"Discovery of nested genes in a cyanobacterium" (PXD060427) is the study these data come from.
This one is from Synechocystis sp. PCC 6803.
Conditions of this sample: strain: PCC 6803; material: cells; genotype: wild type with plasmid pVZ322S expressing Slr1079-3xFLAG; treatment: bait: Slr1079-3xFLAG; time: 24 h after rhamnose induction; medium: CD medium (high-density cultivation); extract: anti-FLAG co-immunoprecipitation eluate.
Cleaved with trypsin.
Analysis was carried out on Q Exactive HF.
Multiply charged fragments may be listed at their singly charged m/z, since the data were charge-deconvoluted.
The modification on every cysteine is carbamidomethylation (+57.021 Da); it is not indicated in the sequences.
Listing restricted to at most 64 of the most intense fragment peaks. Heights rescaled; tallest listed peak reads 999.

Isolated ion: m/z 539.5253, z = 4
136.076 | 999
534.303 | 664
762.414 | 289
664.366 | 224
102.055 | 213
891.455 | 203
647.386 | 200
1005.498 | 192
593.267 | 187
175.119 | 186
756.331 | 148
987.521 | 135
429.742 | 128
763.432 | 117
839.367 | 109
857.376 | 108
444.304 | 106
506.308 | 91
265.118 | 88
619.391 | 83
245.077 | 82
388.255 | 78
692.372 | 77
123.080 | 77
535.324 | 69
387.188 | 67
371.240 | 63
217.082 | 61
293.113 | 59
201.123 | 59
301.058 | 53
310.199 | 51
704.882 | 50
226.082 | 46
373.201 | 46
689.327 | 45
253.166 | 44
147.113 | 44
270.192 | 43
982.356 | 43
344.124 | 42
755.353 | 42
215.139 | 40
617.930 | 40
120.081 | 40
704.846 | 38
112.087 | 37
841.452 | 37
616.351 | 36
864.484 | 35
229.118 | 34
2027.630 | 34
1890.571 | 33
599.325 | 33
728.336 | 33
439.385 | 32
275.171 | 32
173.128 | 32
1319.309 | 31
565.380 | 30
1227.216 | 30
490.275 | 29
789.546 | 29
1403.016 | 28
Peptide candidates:
1. LRTYIDENYEIEGDLRR [99%]
Modified residues: none; Chemical formula: C93H147N27O32; Precursor error: +0.7 ppm; Intensity explained: 65%; Bond coverage: 13 of 16; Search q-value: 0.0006; Protein match: Small ribosomal subunit protein uS13 (rpsM, P73299); Taxon: Synechocystis sp.; Order not shown by the fragments: L1-R2, G13-D14, L15-R16
Peak labels:
- imm(E), 102.055
- imm(R-NH3), 112.087
- imm(Y), 136.076
- y1, 175.119
- internal ID-CO, 201.123
- internal DE-CO, 217.082
- internal ID, 229.118
- internal DE, 245.077
- b2-NH3, 253.166
- internal TY, 265.118
- b2, 270.192
- internal YE, 293.113
- b3, 371.240
- y6++, 373.201
- y7++, 429.742
- y3, 444.304
- a4, 506.308
- b4, 534.303
- y5-NH3, 599.325
- y5, 616.351
- a5, 619.391
- b5, 647.386
- b6, 762.414
- y7-NH3, 841.452
- b7, 891.455
- y8, 987.521
- b8, 1005.498